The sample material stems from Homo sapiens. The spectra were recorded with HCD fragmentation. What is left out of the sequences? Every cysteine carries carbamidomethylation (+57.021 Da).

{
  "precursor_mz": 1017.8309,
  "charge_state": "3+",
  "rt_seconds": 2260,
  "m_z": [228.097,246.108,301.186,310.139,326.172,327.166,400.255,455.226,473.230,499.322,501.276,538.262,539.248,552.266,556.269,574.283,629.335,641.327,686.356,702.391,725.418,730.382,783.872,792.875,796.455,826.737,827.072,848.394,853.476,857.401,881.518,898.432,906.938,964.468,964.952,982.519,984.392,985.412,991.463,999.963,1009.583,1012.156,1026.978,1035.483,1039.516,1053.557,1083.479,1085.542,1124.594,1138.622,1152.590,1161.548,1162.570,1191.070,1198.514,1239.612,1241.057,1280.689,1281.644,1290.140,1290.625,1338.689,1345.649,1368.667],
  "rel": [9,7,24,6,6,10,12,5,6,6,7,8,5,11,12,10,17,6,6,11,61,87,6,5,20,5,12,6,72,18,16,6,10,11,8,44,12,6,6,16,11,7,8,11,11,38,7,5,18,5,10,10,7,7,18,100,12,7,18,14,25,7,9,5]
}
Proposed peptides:
- RTGSVQTPPDLESSEEVDAAEGAPEVVGPK - 0.99
Calculated mass: 3050.4680 Da | Intensity explained: 73% | From protein: Protein ITPRID2 (ITPRID2, P28290) | Location: 1162-1191 | Organism: Homo sapiens | Neutral mass: 3050.471 Da | Order not fixed by the main ion series: R1-V5, P8-D10, S14-E15, P24-E25, G28-K30
Matched peaks: 228.097 -> TGS-18 internal | 246.108 -> TGS internal | 301.186 -> y_3 | 310.139 -> PPD internal | 326.172 -> PDL internal | 327.166 -> QTP internal | 400.255 -> y_4 | 499.322 -> y_5 | 501.276 -> b_5 | 552.266 -> PPDLE internal | 629.335 -> b_6 | 641.327 -> b_12^2 | 702.391 -> a_7 | 725.418 -> y_7 | 730.382 -> b_7 | 783.872 -> b_15-18^2 | 792.875 -> b_15^2 | 796.455 -> y_8 | 848.394 -> b_16-18^2 | 853.476 -> y_9 | 857.401 -> b_16^2 | 906.938 -> b_17^2 | 982.519 -> y_10 | 999.963 -> b_19^2 | 1012.156 -> precursor-17^3 | 1026.978 -> b_20-17^2 | 1035.483 -> b_20^2 | 1039.516 -> b_10 | 1053.557 -> y_11 | 1124.594 -> y_12 | 1152.590 -> b_11 | 1161.548 -> y_23^2 | 1239.612 -> y_13 | 1281.644 -> b_12 | 1338.689 -> y_14 | 1368.667 -> b_13